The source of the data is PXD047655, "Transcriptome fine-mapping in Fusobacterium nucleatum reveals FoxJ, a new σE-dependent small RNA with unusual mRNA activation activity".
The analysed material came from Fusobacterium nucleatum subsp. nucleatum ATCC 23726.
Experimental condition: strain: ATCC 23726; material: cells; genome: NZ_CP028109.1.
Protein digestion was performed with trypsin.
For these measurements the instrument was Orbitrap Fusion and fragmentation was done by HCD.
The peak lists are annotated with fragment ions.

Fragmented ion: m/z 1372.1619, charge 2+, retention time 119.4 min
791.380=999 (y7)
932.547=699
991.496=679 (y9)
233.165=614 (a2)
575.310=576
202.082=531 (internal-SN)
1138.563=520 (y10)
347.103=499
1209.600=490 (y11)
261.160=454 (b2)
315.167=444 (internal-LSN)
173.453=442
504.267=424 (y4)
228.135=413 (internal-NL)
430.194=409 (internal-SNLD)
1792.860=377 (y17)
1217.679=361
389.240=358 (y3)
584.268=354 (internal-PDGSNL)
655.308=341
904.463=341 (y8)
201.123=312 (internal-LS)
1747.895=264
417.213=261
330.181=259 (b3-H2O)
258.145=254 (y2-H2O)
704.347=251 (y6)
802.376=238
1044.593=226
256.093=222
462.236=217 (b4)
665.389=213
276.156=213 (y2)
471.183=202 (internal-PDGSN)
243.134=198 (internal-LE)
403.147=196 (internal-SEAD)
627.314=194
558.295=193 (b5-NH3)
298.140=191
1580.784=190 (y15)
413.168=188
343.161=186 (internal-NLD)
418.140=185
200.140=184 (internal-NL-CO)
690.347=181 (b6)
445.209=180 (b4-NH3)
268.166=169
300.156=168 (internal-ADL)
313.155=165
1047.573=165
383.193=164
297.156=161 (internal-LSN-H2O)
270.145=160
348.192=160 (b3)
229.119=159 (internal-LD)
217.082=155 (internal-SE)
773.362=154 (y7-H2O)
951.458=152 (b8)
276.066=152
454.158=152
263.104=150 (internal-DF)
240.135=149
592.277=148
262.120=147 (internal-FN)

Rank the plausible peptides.
FLSNLDFNPDGSNLAFSISEADLEK
Match confidence: near certain
Alternatives: none

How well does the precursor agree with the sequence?
Expected m/z 1372.1585; deviation +2.5 ppm.

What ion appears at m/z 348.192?
m/z 348.192 is labelled b3, which refers to the first 3 residues (FLS), charge 1+.

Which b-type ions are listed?
b2, b3, b4, b6 and b8.

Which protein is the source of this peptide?
Peptidase, S9A/B/C family, catalytic domain protein (dap2, D5RCG9), residues 14 to 38.